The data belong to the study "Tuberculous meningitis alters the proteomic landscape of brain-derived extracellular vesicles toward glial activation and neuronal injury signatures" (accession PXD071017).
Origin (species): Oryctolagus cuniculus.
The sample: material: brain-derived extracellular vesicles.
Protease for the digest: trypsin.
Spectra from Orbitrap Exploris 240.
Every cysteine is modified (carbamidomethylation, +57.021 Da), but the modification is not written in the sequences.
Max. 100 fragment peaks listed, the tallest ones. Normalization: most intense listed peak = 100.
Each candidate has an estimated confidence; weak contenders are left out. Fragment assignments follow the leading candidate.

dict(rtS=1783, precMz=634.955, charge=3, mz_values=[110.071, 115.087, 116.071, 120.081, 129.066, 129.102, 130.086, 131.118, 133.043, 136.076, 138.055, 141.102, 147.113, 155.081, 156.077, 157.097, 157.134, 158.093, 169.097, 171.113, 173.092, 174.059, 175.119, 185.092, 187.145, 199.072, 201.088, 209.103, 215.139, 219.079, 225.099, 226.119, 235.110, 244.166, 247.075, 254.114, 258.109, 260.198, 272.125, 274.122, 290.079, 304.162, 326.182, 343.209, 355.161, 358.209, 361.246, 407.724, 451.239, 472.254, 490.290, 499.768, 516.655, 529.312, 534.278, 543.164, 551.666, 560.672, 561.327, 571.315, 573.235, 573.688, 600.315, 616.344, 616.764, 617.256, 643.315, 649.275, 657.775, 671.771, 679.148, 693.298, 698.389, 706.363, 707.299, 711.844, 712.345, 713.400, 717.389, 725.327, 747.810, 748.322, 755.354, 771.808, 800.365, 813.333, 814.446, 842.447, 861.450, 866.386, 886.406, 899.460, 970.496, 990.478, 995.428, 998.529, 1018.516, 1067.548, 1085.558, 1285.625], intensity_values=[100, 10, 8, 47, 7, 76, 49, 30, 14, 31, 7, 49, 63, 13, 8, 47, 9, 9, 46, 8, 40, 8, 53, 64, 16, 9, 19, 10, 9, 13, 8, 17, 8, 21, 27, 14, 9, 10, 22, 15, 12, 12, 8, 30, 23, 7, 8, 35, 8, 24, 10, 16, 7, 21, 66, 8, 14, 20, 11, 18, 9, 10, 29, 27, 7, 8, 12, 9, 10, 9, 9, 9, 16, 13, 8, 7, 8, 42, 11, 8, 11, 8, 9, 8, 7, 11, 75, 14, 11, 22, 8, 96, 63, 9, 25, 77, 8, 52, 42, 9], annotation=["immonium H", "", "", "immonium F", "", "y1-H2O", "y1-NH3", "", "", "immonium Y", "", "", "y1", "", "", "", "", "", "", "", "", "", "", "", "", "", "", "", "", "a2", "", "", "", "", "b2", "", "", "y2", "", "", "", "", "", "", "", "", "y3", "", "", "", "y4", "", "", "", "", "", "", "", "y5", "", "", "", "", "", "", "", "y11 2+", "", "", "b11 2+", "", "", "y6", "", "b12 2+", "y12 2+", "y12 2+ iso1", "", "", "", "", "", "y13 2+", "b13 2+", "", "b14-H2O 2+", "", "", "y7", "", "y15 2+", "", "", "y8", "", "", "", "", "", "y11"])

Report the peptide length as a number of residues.
The peptide has 16 residues.

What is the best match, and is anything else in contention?
MN(deam)FSHGTHEYHAETIK [99%]

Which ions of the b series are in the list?
b2, b11, b12 and b13.

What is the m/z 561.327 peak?
Ion y5 is the peak at m/z 561.327: the last 5 residues (AETIK), charge 1+.

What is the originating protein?
Pyruvate kinase PKM (PKM, P11974), residues 74 to 89 (shared; other genes: 4).